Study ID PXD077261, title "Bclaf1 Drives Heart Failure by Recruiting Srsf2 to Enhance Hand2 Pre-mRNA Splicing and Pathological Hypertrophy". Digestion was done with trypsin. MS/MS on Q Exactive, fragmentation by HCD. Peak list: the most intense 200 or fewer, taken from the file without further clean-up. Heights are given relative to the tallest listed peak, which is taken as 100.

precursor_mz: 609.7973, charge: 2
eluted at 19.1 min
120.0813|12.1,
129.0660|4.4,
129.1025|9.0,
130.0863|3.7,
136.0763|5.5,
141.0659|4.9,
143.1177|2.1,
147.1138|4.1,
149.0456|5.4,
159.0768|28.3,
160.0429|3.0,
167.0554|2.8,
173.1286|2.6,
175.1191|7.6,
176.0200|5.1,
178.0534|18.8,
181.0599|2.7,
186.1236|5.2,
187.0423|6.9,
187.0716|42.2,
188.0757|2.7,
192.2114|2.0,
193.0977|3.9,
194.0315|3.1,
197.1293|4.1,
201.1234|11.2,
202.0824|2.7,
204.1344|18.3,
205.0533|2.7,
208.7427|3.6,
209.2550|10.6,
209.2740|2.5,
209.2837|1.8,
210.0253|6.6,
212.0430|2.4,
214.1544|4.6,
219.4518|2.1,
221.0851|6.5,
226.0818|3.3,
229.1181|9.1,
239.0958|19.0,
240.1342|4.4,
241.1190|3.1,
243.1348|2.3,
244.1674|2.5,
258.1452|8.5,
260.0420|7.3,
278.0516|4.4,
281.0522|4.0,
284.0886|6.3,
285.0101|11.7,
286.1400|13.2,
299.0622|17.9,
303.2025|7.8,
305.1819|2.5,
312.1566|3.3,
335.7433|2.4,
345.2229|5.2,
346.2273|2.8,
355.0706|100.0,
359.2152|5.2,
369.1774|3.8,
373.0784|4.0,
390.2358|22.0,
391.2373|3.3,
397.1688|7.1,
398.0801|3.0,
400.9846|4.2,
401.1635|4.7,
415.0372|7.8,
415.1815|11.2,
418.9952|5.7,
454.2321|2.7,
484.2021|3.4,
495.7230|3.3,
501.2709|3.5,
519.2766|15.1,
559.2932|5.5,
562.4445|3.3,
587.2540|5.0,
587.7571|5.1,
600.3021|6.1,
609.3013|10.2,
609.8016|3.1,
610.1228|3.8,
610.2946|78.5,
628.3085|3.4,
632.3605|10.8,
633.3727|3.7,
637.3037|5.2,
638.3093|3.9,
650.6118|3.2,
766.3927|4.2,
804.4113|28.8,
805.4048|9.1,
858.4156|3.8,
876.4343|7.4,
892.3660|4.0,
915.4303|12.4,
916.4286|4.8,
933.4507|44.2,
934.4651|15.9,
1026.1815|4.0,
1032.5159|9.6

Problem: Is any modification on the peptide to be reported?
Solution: Yes (carbamidomethylation on D5).

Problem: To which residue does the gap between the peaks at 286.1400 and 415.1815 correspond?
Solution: Observed 129.0415, residue mass 129.0426, matched to glutamate (E).

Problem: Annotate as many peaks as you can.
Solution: y1 147.1138; y2 204.1344; y3 303.2025; y4 390.2358; y5 519.2766; y6 632.3605; y7 804.4113; y8 933.4507; y9 1032.5159; b2 187.0716; b3 286.1400; b4 415.1815; y1-18 129.1025; y1-17 130.0863; y2-18 186.1236; y5-18 501.2709; b4-18 397.1688; a2 159.0768; a3 258.1452; internal-VED[Carbamidomethyl] 401.1635; b2 isotope 188.0757; y4 isotope 391.2373

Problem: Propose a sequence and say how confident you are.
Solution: DAVED[Carbamidomethyl]LESVGK, probability 90%

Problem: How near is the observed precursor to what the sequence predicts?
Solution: Calculated m/z 609.7961 implies an error of +2.0 ppm.

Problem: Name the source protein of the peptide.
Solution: Dermcidin (DCD, P81605, Homo sapiens), residues 86 to 96.

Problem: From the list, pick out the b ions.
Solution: b2, b3 and b4.

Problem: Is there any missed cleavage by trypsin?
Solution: Zero missed sites.